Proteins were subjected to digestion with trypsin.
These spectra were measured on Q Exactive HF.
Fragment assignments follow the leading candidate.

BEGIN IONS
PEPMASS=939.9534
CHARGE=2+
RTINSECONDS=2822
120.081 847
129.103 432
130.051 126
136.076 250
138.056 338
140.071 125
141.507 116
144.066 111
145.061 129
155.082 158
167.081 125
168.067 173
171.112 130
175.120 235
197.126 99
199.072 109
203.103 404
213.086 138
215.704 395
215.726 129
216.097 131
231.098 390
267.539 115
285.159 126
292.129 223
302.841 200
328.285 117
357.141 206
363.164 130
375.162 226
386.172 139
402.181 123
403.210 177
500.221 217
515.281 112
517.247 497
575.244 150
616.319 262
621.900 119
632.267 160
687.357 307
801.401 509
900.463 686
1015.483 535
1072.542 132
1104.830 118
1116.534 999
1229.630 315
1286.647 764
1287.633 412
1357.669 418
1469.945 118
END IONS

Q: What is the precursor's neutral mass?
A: First m/z − 1.00728, then × 2: 1877.892 Da.

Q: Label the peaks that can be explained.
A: 175.120 [y1] | 403.210 [y4] | 517.247 [y5] | 616.319 [y6] | 687.357 [y7] | 801.401 [y8] | 900.463 [y9] | 1015.483 [y10] | 1116.534 [y11] | 1229.630 [y12] | 1286.647 [y13] | 1357.669 [y14] | 231.098 [b2] | 386.172 [y4-NH3] | 500.221 [y5-NH3] | 213.086 [b2-H2O] | 357.141 [b4-H2O] | 575.244 [b6-H2O] | 632.267 [b7-H2O] | 203.103 [a2] | 145.061 [int SG] | 171.112 [int GL] | 292.129 [int SGF] | 363.164 [int SGFA] | 120.081 [imm F]

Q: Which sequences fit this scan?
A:
1. TESGFAGLTDVNAVNGGNR | confident

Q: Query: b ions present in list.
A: b2.

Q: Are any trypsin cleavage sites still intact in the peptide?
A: None.

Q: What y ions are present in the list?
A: y1, y4, y5, y6, y7, y8, y9, y10, y11, y12, y13 and y14.